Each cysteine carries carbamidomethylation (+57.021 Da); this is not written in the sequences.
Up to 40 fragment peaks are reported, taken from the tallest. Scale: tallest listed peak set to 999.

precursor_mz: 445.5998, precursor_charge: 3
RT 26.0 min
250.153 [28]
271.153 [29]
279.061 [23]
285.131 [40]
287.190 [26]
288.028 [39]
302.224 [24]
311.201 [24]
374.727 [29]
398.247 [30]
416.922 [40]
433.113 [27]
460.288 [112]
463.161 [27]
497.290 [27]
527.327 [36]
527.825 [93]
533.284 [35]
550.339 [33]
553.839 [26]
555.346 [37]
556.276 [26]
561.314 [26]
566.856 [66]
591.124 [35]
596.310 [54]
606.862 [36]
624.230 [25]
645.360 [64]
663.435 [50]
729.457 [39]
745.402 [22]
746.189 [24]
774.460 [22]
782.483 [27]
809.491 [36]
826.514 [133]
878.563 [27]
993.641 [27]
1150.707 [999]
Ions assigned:
- y4, 460.29
- y5 2+, 287.19
- y7, 729.46
- y8, 826.51
- y10 2+, 527.33
- y11, 1150.71
- y8-NH3, 809.49
- y11-H2O 2+, 566.86
- b8-NH3, 745.40
ID: SPPARPGVITLAR - firm, 99%
Modifications: none
Chemical formula: C59H103N19O16
Monoisotopic mass: 1333.7830 Da
Mass error: -4.1 ppm
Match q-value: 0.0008
Protein's organism: Caulobacter vibrioides

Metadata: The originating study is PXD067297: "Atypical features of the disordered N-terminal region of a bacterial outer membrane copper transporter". Source species: Caulobacter vibrioides NA1000. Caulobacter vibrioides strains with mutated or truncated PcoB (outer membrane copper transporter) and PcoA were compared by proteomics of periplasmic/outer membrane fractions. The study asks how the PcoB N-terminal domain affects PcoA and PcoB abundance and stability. Digestion enzyme: trypsin. MS used: timsTOF Pro.